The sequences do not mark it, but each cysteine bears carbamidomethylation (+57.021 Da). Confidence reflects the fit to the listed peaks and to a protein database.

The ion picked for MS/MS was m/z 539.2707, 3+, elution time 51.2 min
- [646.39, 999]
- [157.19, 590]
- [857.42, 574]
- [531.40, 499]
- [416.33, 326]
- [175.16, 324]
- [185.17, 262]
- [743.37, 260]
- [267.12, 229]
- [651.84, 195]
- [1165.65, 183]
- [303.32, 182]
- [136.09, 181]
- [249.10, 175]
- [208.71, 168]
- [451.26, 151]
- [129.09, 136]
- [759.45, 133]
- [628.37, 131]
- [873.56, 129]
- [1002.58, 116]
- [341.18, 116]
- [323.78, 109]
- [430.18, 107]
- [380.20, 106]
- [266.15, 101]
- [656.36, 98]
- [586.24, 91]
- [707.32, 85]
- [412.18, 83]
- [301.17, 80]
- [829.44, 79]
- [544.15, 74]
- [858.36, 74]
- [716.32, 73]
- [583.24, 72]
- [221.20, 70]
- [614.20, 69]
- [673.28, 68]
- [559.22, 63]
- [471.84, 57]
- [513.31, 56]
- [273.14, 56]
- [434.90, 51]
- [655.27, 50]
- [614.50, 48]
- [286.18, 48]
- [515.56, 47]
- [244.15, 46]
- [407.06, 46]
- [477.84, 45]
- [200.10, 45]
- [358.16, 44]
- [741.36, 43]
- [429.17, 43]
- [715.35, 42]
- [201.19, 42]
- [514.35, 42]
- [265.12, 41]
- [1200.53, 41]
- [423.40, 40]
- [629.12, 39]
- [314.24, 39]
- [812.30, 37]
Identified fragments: y1 (175.16), y2 (303.32), y3 (416.33), y3++ (208.71), y4 (531.40), y4++ (266.15), y5 (646.39), y5++ (323.78), y6 (759.45), y6++ (380.20), y7 (873.56), y8 (1002.58), y9 (1165.65), y9++ (583.24), y10++ (651.84), y11++ (716.32), b2 (185.17), b3 (314.24), b4 (451.26), b5 (614.20), b6 (743.37), b7 (857.42), b10 (1200.53), y4-H2O (513.31), y5-H2O (628.37), a2 or y1-H2O (157.19), imm(Y) (136.09), b7 isotope (858.36)
Proposed peptide: ALEHYENIDDLKR
Estimated probability: 99%
Formula: C70H110N20O24 | Theoretical neutral mass: 1614.8002 Da | Bonds covered: 11 of 12 | Species: Prymnesium parvum | Measured neutral mass: 1614.790 Da | Stretches of unproven order: A1-L2

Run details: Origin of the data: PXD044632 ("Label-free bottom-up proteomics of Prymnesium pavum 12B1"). The analysed material came from Prymnesium parvum. Experimental condition: strain: 12B1; material: lyophilized cell pellet; extract: tryptic peptides (urea/SDS lysate). Proteins were cut into peptides with trypsin. Instrument: Orbitrap Fusion, HCD. Fragment masses are of low resolution, good to about 0.5 m/z.